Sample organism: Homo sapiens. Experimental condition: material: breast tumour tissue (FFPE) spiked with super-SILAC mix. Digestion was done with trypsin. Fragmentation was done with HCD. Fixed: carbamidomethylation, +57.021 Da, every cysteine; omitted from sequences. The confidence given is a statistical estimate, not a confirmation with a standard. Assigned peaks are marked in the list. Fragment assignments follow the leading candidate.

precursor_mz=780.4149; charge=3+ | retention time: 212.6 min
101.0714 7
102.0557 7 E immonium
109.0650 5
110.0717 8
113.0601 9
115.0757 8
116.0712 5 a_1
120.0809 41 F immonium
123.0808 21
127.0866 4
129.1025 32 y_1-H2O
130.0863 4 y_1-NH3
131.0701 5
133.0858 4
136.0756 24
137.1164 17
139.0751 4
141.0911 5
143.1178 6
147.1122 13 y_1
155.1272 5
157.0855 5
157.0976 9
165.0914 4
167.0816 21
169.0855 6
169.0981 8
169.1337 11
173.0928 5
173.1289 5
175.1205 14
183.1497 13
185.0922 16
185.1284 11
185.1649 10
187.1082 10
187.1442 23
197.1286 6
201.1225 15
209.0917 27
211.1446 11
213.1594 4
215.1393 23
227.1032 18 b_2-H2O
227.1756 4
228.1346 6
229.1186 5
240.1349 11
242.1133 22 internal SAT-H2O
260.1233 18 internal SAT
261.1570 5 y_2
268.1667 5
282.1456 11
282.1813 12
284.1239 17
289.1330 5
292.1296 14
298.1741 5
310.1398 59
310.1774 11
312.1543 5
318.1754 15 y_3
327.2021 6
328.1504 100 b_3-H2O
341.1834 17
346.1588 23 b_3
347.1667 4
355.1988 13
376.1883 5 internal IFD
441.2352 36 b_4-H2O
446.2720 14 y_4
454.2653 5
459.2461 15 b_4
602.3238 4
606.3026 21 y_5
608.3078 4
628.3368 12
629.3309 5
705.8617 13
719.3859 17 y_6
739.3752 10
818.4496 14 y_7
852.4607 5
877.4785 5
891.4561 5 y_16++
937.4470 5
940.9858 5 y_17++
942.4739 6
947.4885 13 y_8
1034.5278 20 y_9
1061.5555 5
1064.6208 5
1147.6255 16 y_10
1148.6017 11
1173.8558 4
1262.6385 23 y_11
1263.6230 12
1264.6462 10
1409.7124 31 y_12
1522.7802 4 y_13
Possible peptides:
#1 (ac)-TTTLVSATIFDLSEVLCKGNK	0.99
Mods: acetylation on the N-terminus
Chemical formula: C102H171N25O35S
Mass error: +5.9 ppm
Bond coverage: 16 of 20
Neutral mass: 2338.223 Da